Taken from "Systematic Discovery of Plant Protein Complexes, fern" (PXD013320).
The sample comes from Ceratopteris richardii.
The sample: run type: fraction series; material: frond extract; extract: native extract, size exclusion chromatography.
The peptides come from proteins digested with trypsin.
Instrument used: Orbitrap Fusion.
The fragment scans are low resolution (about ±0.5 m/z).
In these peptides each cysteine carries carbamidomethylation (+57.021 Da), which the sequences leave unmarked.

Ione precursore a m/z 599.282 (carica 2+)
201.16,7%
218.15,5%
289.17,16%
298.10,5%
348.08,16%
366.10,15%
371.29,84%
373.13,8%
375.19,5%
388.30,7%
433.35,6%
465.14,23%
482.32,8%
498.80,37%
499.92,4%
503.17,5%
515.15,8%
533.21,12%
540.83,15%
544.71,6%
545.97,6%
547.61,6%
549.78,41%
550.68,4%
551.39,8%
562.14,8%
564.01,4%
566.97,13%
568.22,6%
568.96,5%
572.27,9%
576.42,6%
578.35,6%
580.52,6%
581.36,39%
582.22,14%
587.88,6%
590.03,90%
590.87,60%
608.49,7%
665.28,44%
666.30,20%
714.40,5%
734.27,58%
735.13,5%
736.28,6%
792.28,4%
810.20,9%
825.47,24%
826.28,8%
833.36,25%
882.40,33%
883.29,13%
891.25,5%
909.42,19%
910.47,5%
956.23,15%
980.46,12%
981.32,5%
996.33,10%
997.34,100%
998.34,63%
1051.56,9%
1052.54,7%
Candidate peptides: {"VTDGCGGYVAAK": "very strong, 99%"}
Chemical formula: C50H80N14O18S
Calculated mass: 1196.5496 Da
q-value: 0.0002
Taxon: Ceratopteris richardii
Observed mass: 1196.549 Da
Order not fixed by the main ion series: none
Fragment assignments:
y10+ 997.34
y10+ isotope 998.34
y7+ 665.28
y11++ 549.78
y9+ 882.40
y8+ 825.47
y7+ isotope 666.30
b9+ 909.42
y3+ 289.17
y11-H2O++ 540.83
y9+ isotope 883.29
b5+ 533.21
b10+ 980.46
b8+ 810.20
b6-H2O+ 572.27
b11+ 1051.56
y5+ 551.39
y8+ isotope 826.28
b5-H2O+ 515.15
b4+ 373.13
y4+ 388.30
y6+ 608.49
b11+ isotope 1052.54
b9+ isotope 910.47
b10+ isotope 981.32
b9-H2O+ 891.25
y2+ 218.15
b3-H2O+ 298.10
b8-H2O+ 792.28